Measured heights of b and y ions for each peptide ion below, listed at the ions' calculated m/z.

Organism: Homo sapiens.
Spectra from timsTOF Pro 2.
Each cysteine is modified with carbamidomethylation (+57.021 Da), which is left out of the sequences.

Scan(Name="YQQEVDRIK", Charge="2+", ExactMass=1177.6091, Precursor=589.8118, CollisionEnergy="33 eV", peak_mz=np.array([1015.553,919.427,887.495,759.436,648.299,630.393,549.230,531.325,420.188,416.298,292.129,260.197]), rel=np.array([33,40,79,66,66,55,19,85,87,100,37,39]), label=["y8","b7","y7","y6","b5","y5","b4","y4","b3","y3","b2","y2"])

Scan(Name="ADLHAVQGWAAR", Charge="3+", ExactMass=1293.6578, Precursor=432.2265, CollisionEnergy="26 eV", peak_mz=np.array([858.458,792.400,787.421,735.378,607.320,560.294,489.743,300.155,246.156]), rel=np.array([53,53,64,29,34,49,100,43,10]), label=["y8","b8","y7","b7","b6","y5","b9^2","b3","y2"])

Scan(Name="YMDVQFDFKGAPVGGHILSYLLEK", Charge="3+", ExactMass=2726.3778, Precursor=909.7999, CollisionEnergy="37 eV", peak_mz=np.array([1425.810,1302.582,1291.143,1229.689,1217.144,1170.080,1113.538,1110.097,1046.067,978.587,972.533,931.948,915.020,899.360,875.406,865.503,841.485,784.333,778.366,777.438,752.419,713.409,665.387,637.265,615.348,586.837,558.327,509.206,502.324,410.138,389.239]), rel=np.array([14,23,20,11,22,39,44,53,11,34,11,57,22,10,9,25,21,9,10,74,11,20,9,19,34,59,30,28,9,34,100]), label=["y13","b11","b23^2","y11","y22^2","b21^2","b20^2","y20^2","y19^2","y8","y18^2","b17^2","y17^2","b7","b16^2","y7","y16^2","b6","b14^2","y15^2","y6","y13^2","y5","b5","y11^2","y10^2","y9^2","b4","y4","b3","y3"])

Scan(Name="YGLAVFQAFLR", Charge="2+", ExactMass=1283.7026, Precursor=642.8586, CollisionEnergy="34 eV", peak_mz=np.array([951.541,880.504,781.436,634.367,405.213,334.176]), rel=np.array([80,17,100,40,53,41]), label=["y8","y7","y6","y5","b4","b3"])

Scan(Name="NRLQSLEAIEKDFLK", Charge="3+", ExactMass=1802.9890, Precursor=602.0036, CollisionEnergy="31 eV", peak_mz=np.array([1292.710,1282.711,1154.616,1092.594,1025.574,963.551,912.490,892.514,841.453,829.449,779.430,772.907,712.410,699.373,650.387,641.859,599.326,546.800,513.291,512.294,482.279,456.749,446.761,421.230,407.265]), rel=np.array([17,8,9,25,42,36,8,29,41,8,18,26,10,44,27,36,100,48,43,23,53,9,27,69,8]), label=["y11","b11","b10","y9","b9","y8","b8","y7","b7","b14^2","y6","b13^2","b6","b12^2","y5","b11^2","b5","y9^2","b9^2","b4","y8^2","b8^2","y7^2","b7^2","y3"])

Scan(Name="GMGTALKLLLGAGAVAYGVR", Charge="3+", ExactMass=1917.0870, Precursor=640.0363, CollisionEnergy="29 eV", peak_mz=np.array([1254.724,1126.665,1055.628,998.607,920.495,885.523,863.473,792.436,786.485,772.439,750.967,735.415,694.425,664.378,592.347,565.309,494.272,332.692,331.209]), rel=np.array([48,19,22,10,23,45,10,35,29,23,10,23,50,52,43,100,20,9,41]), label=["b14","b12","b11","b10","y10","b9","y9","y8","y16^2","b8","y15^2","y7","y14^2","y6","b13^2","y5","y4","y6^2","y3"])

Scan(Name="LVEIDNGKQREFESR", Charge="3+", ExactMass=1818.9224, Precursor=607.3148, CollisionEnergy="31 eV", peak_mz=np.array([1136.581,951.464,853.926,823.413,804.392,779.897,741.378,739.871,684.356,683.329,667.305,641.841,625.815,570.313,568.794,540.283,538.262,476.236,455.286,412.206,391.194,342.202,334.156,269.635,262.151,213.160]), rel=np.array([2,4,19,1,100,3,6,37,3,47,7,2,56,2,10,9,10,11,4,5,7,12,3,2,13,8]), label=["y9","y7","y14^2","b14^2","y13^2","b13^2","b7","y12^2","b6","y11^2","y5","b11^2","y10^2","b5","y9^2","y8^2","y4","y7^2","b4","y6^2","y3","b3","y5^2","y4^2","y2","b2"])

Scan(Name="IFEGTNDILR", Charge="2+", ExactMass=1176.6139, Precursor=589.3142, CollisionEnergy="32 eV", peak_mz=np.array([1064.537,917.469,788.426,731.405,662.314,630.357,516.314,401.287,261.160]), rel=np.array([69,66,96,7,18,34,24,100,44]), label=["y9","y8","y7","y6","b6","y5","y4","y3","b2"])

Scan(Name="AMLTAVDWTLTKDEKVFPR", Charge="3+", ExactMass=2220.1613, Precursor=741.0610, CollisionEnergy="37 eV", peak_mz=np.array([1634.854,1333.747,1232.700,1119.616,1018.568,1010.049,953.507,902.983,890.473,867.465,817.930,775.446,760.417,667.377,616.854,587.322,518.309,419.240,417.217,272.172,203.085]), rel=np.array([26,24,35,28,12,52,100,30,11,39,56,44,64,30,52,51,11,47,48,12,42]), label=["y13","y11","y10","y9","y8","y17^2","y16^2","y15^2","y7","y14^2","y13^2","y6","y12^2","y11^2","y10^2","b6","y4","y3","b4","y2","b2"])

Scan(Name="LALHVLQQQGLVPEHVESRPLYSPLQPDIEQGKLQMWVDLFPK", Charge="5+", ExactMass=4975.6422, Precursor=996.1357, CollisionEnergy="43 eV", peak_mz=np.array([1499.797,1467.303,1421.746,1316.678,1300.774,1235.146,1201.705,1191.630,1163.592,1143.104,1088.621,1086.562,1035.533,1022.532,974.006,946.523,916.492,903.541,832.468,795.429,775.482,702.889,699.417,647.424,601.356,544.814,534.340,516.303,504.318,452.274,435.271,244.166]), rel=np.array([61,13,27,15,14,14,13,52,27,13,14,57,18,76,91,13,13,13,32,41,32,75,37,68,18,81,56,85,73,34,54,100]), label=["y25^2","b26^2","y24^2","y22^2","b12","y21^2","b11","y20^2","y9","y19^2","b10","y18^2","y8","y17^2","y16^2","b17^2","y15^2","b8","b15^2","y13^2","b7","y11^2","b13^2","b6","b11^2","b10^2","b5","b9^2","y4","b8^2","b4","y2"])